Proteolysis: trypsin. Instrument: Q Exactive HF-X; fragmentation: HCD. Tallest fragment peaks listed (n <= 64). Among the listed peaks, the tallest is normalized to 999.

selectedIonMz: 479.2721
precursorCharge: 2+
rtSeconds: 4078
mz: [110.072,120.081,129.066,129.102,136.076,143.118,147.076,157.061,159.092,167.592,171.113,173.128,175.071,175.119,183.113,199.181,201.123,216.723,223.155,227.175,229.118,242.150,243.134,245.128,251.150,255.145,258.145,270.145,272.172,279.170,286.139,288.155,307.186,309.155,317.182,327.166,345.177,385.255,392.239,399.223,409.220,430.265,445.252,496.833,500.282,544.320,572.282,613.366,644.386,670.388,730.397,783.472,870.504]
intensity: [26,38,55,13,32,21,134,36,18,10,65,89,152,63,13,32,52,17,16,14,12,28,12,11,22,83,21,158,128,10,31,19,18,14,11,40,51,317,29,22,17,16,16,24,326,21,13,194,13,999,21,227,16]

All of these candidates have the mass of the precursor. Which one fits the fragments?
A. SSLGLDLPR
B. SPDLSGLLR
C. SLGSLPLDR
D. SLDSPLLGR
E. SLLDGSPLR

SSLGLDLPR, candidate A. Series b and y, matched ions: 13 for A, 2 for B, 8 for C, 3 for D and 4 for E.

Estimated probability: 99%
Peaks accounted for: 175.119 is y1, 272.172 is y2, 385.255 is y3, 500.282 is y4, 613.366 is y5, 307.186 is y5++, 670.388 is y6, 783.472 is y7, 392.239 is y7++, 870.504 is y8, 175.071 is b2, 288.155 is b3, 345.177 is b4, 255.145 is y2-NH3, 157.061 is b2-H2O, 270.145 is b3-H2O, 327.166 is b4-H2O, 147.076 is a2, 317.182 is a4, 143.118 is int. LG-CO, 171.113 is int. LG, 173.128 is int. SL-CO, 183.113 is int. SL-H2O, 201.123 is int. SL, 229.118 is int. LD, 258.145 is int. SLG, 286.139 is int. GLD, 399.223 is int. LGLD